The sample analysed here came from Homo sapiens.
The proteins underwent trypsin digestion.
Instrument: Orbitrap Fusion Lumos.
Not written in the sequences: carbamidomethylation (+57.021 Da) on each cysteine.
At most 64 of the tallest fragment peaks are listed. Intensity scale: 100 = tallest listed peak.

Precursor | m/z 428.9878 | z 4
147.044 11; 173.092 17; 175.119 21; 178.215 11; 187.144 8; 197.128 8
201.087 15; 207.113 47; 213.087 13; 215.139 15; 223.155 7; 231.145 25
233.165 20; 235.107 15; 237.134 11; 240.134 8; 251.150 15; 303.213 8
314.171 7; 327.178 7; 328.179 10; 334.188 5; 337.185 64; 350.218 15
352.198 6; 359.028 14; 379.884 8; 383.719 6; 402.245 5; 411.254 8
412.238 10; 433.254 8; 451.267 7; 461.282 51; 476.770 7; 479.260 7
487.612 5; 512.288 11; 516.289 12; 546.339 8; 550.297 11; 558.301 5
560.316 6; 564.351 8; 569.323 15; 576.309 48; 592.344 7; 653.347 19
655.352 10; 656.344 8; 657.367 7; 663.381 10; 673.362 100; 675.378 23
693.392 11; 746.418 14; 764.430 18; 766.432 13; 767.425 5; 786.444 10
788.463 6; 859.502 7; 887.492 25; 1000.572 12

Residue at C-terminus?
The residue is arginine (R).

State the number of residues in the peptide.
It contains 15 residues.

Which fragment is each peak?
- 175.12: y1+
- 303.21: y2+
- 461.28: y4+
- 231.15: y4++
- 673.36: y6+
- 337.19: y6++
- 786.44: y7+
- 887.49: y8+
- 1000.57: y9+
- 379.88: y10+++
- 235.11: b2+
- 569.32: b10++
- 328.18: y6-H2O++
- 766.43: y14-H2O++
- 560.32: b10-H2O++
- 207.11: a2+
- 173.09: AE-CO internal
- 187.14: LT-CO internal
- 197.13: LT-H2O internal
- 201.09: AE internal
- 213.09: PD internal
- 215.14: LT internal
- 223.16: HL-CO internal
- 237.13: VH internal
- 251.15: HL internal
- 314.17: AEI internal
- 334.19: HLT-H2O internal
- 350.22: IVH internal
- 352.20: HLT internal
- 451.27: VHLT internal
- 479.26: EIVH internal

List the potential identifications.
YAEIVHLTLPDGTKR 99%

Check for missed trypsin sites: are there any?
Yes: after K14 (1 in all).